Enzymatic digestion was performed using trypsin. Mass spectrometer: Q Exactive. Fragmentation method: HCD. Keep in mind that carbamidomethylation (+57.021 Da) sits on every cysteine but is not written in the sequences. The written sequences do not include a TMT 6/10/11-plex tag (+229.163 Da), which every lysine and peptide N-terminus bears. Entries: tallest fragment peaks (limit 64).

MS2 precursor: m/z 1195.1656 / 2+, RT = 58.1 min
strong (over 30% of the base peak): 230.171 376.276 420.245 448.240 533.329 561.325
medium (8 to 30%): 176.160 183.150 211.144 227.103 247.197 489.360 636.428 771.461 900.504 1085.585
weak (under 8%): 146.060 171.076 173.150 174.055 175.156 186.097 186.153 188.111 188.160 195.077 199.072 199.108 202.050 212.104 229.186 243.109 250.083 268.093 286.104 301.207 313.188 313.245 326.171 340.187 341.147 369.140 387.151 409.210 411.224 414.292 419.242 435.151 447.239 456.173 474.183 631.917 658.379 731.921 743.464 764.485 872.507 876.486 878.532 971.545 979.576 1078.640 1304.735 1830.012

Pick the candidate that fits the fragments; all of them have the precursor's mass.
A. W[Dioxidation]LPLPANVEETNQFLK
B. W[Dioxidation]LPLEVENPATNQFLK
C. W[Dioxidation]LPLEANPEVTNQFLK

Answer: C

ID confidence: 0.90
Peak identities: 376.276 [y(1)] | 489.360 [y(2)] | 636.428 [y(3)] | 764.485 [y(4)] | 878.532 [y(5)] | 979.576 [y(6)] | 1078.640 [y(7)] | 1304.735 [y(9)] | 448.240 [b(1)] | 561.325 [b(2)] | 658.379 [b(3)] | 771.461 [b(4)] | 900.504 [b(5)] | 971.545 [b(6)] | 1085.585 [b(7)] | 420.245 [a(1)] | 533.329 [a(2)] | 743.464 [a(4)] | 872.507 [a(5)] | 183.150 [internal-LP-CO] | 199.108 [internal-PE-CO] | 211.144 [internal-LP] | 212.104 [internal-NP] | 227.103 [internal-PE] | 243.109 [internal-NQ] | 326.171 [internal-PEV] | 340.187 [internal-PLE] | 341.147 [internal-NPE] | 411.224 [internal-PLEA] | 230.171 [intact tag]